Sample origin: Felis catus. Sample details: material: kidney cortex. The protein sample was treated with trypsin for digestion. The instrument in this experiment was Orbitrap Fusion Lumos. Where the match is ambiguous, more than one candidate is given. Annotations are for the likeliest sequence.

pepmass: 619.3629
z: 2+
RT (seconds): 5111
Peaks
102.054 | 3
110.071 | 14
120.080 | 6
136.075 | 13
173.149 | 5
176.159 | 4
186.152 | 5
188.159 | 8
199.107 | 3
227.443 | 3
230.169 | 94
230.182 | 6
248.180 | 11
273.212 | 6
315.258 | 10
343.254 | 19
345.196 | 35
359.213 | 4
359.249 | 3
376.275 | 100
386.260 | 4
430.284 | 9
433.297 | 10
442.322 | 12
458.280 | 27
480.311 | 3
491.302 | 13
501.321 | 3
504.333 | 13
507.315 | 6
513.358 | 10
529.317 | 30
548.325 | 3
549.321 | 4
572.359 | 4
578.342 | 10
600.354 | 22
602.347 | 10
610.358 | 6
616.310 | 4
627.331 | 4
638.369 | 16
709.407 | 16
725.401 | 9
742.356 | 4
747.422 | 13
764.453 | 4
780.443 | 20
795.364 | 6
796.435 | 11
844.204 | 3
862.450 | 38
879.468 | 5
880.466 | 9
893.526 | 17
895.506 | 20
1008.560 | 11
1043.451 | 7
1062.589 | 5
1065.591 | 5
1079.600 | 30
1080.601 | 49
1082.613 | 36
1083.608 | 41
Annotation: 120.080 imm(F), 230.169 whole tag, 345.196 b1, 359.249 y1-NH3, 376.275 y1, 430.284 a2, 458.280 b2, 491.302 y2, 501.321 a3, 529.317 b3, 572.359 a4, 600.354 b4, 610.358 precursor-H2O^2, 638.369 y3, 709.407 y4, 747.422 b5, 780.443 y5, 862.450 b6, 893.526 y6
Assignment: (+229.16)-DLAAFDK(+229.16) - near certain
Modifications: a TMT 6/10/11-plex tag on the N-terminus and a TMT 6/10/11-plex tag on K7
Chemical formula: C51[13C]8H94N10[15N]2O16
Calculated monoisotopic mass: 1236.7120 Da
Mass error: -0.6 ppm
Explained intensity: 51%
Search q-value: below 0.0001
Organism: Felis catus
Order taken from the database: none